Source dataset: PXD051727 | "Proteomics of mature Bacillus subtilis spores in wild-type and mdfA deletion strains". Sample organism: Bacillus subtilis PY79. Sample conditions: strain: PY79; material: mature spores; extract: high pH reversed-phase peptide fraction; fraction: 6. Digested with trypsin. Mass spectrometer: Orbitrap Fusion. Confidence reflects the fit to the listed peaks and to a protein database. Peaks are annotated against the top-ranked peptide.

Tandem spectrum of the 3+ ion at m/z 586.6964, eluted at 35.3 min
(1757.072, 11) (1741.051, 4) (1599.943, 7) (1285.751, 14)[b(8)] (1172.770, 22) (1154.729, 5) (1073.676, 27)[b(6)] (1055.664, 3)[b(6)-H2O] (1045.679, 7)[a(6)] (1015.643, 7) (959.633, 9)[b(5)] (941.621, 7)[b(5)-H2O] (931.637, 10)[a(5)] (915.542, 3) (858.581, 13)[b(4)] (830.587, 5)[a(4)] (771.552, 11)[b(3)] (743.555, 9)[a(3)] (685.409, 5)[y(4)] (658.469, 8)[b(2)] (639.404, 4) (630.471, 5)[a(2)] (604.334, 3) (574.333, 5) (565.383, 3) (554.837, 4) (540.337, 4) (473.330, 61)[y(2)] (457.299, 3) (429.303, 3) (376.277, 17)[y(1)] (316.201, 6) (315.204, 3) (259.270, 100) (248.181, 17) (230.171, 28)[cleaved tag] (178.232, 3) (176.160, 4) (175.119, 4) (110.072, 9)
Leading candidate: [+229.1629]-K[+229.1629]ALSTNPDPK[+229.1629]
How sure: 99%
Runners-up: none in contention
PTMs: a TMT 6/10/11-plex tag on the N-terminus, a TMT 6/10/11-plex tag on K1 and a TMT 6/10/11-plex tag on K10 | Elemental formula: C70[13C]12H139N16[15N]3O22 | Calculated mass: 1757.0656 Da | Mass error: +1.0 ppm | Intensity explained: 51% | Organism: Bacillus subtilis | Measured neutral mass: 1757.067 Da | Stretches of unproven order: K1-A2, P7-D8